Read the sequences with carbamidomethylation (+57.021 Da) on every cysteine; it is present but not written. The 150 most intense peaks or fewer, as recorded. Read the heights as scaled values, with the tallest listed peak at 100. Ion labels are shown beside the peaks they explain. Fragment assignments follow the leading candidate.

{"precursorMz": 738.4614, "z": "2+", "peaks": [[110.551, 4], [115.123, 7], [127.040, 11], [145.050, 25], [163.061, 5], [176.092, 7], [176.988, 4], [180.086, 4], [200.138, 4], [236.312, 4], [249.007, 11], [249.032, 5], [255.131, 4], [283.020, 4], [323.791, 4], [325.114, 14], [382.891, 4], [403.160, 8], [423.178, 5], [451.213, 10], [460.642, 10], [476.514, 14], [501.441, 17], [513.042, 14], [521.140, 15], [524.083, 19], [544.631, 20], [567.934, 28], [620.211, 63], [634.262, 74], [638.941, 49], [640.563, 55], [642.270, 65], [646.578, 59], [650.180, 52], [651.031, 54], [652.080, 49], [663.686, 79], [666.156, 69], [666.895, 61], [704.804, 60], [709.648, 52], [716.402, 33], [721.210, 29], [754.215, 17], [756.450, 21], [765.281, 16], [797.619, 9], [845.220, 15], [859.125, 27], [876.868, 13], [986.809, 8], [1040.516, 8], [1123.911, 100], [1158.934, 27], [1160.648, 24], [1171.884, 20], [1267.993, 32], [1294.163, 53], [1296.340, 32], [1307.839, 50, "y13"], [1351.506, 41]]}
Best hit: APGGKAARLVLPLGR
Conf.: toss-up, 60%
Alternative assignments: anything else, toss-up, 40%
Precursor neutral mass: 1474.908 Da

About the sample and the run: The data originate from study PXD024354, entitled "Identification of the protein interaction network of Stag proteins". The sample was obtained from Homo sapiens. Recorded for this sample: strain: HCT116 RAD21-mAID-mClover OsTIR1; material: chromatin-bound protein immunoprecipitate. Enzyme: trypsin. These spectra were measured on Q Exactive. Processing: isotope clusters collapsed and converted to charge 1; other peaks left as measured.